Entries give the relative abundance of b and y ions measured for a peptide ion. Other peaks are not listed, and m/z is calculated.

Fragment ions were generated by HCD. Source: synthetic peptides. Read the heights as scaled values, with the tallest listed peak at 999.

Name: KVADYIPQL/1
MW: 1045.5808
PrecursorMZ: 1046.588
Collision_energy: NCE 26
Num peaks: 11
260.160 4 y2
299.208 9 b3
357.213 128 y3
414.235 50 b4
470.297 24 y4
577.298 60 b5
633.361 7 y5
690.382 999 b6
787.435 25 b7
915.493 53 b8
918.493 4 y8

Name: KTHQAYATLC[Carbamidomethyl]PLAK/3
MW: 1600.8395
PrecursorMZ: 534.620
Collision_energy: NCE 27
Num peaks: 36
147.113 138 y1
184.108 5 b3²⁺
214.647 9 y4²⁺
218.150 130 y2
230.150 20 b2
248.137 89 b4²⁺
283.656 305 b5²⁺
294.662 71 y5²⁺
331.234 29 y3
365.188 596 b6²⁺
367.209 66 b3
400.706 687 b7²⁺
401.728 157 y7²⁺
428.287 703 y4
451.230 440 b8²⁺
495.267 64 b4
507.772 149 b9²⁺
518.778 26 y9²⁺
566.305 294 b5
587.787 137 b10²⁺
588.317 999 y5
636.314 31 b11²⁺
686.856 46 y12²⁺
692.856 21 b12²⁺
701.401 752 y6
728.374 81 b13²⁺
729.368 192 b6
737.380 64 y13²⁺
800.405 257 b7
802.449 846 y7
873.486 599 y8
901.453 155 b8
1014.537 64 b9
1036.550 124 y9
1107.587 27 y10
1174.567 20 b10

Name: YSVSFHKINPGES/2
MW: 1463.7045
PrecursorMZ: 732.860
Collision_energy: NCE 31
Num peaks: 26
106.050 37 y1
235.092 48 y2
251.103 347 b2
292.114 48 y3
350.171 43 b3
389.167 999 y4
437.203 95 b4
441.227 115 y8²⁺
503.210 136 y5
514.762 53 y9²⁺
538.780 51 b9²⁺
558.278 206 y10²⁺
607.812 212 y11²⁺
615.817 159 b11²⁺
651.328 192 y12²⁺
680.338 401 b12²⁺
721.330 142 b6
744.389 245 y7
849.425 162 b7
881.448 350 y8
962.509 199 b8
1028.516 139 y9
1076.552 502 b9
1115.548 260 y10
1214.616 46 y11
1301.648 32 y12

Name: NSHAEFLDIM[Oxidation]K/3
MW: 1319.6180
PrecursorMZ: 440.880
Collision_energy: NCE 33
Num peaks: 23
147.113 186 y1
202.082 11 b2
204.120 17 y3²⁺
261.633 14 y4²⁺
270.114 30 b5²⁺
294.148 764 y2
318.175 39 y5²⁺
339.141 291 b3
343.648 13 b6²⁺
391.709 8 y6²⁺
407.232 416 y3
410.178 301 b4
522.259 999 y4
539.221 767 b5
560.279 6 y9²⁺
603.795 12 y10²⁺
635.343 205 y5
686.289 447 b6
782.412 30 y6
799.373 11 b7
911.454 11 y7
914.400 19 b8
982.491 18 y8

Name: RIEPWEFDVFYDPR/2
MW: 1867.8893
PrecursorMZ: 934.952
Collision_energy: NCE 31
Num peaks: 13
175.119 50 y1
272.172 999 y2
399.235 36 b3
796.399 19 y6
811.410 15 b6
958.478 4 b7
1058.494 4 y8
1073.505 79 b8
1172.573 8 b9
1319.642 5 b10
1470.669 13 y11
1482.705 8 b11
1597.732 533 b12

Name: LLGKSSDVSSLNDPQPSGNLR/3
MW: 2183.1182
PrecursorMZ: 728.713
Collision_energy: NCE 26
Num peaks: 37
175.119 46 y1
227.175 67 b2
288.203 15 y2
322.180 209 y6²⁺
386.209 11 y7²⁺
400.729 9 b8²⁺
402.246 11 y3
412.292 11 b4
434.735 406 y8²⁺
444.245 10 b9²⁺
459.267 52 y4
487.761 14 b10²⁺
492.249 57 y9²⁺
499.324 18 b5
546.299 62 y5
549.270 19 y10²⁺
601.325 23 b12²⁺
605.812 26 y11²⁺
643.352 999 y6
649.328 16 y12²⁺
658.838 117 b13²⁺
701.383 43 b7
707.365 42 b14²⁺
771.394 101 b15²⁺
771.411 101 y7
800.451 109 b8
863.436 30 b17²⁺
868.464 588 y8
887.483 60 b9
974.515 93 b10
979.482 24 y19²⁺
983.490 75 y9
1087.599 61 b11
1097.533 108 y10
1201.642 40 b12
1316.669 180 b13
1541.781 29 b15

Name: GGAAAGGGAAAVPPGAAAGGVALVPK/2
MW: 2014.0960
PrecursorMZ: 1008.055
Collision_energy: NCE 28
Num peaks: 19
147.113 7 y1
244.166 54 y2
257.124 14 b4
328.162 17 b5
385.183 42 b6
442.204 19 b7
499.226 40 b8
570.263 64 b9
602.856 39 y14²⁺
641.300 110 b10
712.337 198 b11
811.406 306 b12
908.458 17 b13
1010.599 20 y12
1107.652 33 y13
1204.705 999 y14
1303.773 99 y15
1374.810 53 y16
1445.848 39 y17

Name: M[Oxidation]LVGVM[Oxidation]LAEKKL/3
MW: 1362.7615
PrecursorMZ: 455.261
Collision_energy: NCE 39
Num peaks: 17
132.102 211 y1
194.650 16 y3²⁺
260.197 999 y2
261.127 647 b2
294.689 75 y5²⁺
360.195 351 b3
388.292 649 y3
417.217 272 b4
424.749 142 y7²⁺
474.283 50 y8²⁺
502.794 88 y9²⁺
516.285 304 b5
517.334 209 y4
588.372 572 y5
701.456 273 y6
848.491 131 y7
1004.581 24 y9